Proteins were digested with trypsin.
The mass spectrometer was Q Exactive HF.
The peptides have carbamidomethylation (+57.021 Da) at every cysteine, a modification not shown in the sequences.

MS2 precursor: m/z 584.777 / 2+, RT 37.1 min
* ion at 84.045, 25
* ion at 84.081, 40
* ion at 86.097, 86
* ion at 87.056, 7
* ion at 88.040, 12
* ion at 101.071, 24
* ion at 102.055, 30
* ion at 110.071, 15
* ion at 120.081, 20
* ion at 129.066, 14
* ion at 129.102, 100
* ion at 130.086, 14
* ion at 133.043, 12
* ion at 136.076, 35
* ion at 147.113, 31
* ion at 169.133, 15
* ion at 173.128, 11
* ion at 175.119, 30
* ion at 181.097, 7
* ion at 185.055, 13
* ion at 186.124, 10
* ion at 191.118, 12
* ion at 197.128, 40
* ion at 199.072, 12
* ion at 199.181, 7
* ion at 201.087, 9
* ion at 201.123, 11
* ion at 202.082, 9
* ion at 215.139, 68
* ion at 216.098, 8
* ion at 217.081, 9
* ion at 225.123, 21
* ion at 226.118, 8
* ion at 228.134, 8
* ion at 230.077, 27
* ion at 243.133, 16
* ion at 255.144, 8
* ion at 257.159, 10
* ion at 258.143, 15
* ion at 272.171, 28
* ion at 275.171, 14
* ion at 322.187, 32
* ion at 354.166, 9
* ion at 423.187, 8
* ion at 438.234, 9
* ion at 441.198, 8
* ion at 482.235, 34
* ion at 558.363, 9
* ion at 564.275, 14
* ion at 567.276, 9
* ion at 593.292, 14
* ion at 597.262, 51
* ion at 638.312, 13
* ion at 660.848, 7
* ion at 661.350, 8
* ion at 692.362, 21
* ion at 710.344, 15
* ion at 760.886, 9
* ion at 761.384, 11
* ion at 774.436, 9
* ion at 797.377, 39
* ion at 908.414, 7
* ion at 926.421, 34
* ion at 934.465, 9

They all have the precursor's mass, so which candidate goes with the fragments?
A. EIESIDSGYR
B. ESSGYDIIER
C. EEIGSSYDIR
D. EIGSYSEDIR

Option A: EIESIDSGYR. Series b and y, matched ions: 7 for A, 2 for B, 2 for C and 3 for D.

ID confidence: confident
Marked peaks: 84.045 [E-H2O immonium]; 86.097 [L/I immonium]; 88.040 [D immonium]; 102.055 [a1]; 136.076 [Y immonium]; 175.119 [y1]; 215.139 [a2]; 225.123 [b2-H2O]; 243.133 [b2]; 354.166 [b3-H2O]; 441.198 [b4-H2O]; 482.235 [y4]; 597.262 [y5]; 710.344 [y6]; 797.377 [y7]; 908.414 [y8-H2O]; 926.421 [y8]